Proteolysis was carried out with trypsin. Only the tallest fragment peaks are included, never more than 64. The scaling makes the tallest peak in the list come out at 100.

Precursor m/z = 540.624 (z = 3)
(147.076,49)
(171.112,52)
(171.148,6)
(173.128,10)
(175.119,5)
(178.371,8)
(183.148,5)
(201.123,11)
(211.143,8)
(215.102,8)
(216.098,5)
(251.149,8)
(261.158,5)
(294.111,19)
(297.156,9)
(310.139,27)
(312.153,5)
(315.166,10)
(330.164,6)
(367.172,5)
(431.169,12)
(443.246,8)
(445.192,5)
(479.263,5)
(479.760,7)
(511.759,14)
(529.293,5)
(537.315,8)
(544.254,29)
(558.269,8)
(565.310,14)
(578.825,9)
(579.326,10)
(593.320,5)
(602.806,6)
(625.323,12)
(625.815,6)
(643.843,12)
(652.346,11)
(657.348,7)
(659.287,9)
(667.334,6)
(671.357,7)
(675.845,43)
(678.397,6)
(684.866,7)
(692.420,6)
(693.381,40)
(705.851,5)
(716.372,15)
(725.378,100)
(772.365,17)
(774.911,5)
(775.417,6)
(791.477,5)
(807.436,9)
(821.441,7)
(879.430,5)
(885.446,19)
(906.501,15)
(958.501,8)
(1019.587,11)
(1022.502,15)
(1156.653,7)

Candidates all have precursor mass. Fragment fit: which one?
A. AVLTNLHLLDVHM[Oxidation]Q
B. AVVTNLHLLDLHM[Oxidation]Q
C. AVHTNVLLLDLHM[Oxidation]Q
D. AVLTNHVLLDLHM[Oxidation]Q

B
b and y ion matches: 6 for A, 14 for B, 10 for C and 10 for D.

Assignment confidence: 99%
Peak assignments:
  147.076 y1 +Q
  294.111 y2 +M[Oxidation]
  431.169 y3 +H
  544.254 y4 +L
  659.287 y5 +D
  772.365 y6 +L
  885.446 y7 +L
  1022.502 y8 +H
  511.759 y8^2+
  625.323 y10^2+ +NL
  675.845 y11^2+ +T
  725.378 y12^2+ +V
  774.911 y13^2+ +V
  171.112 b2 +AV
  367.172 y3-64
  479.760 y8-64^2+
  593.320 y10-64^2+
  643.843 y11-64^2+
  667.334 y11-17^2+
  693.381 y12-64^2+
  716.372 y12-18^2+
  173.128 int VT-28
  201.123 int VT
  216.098 int TN
  251.149 int LH
  297.156 int VTN-18
  315.166 int VTN
  479.263 int HLLD
  775.417 y13^2+ iso1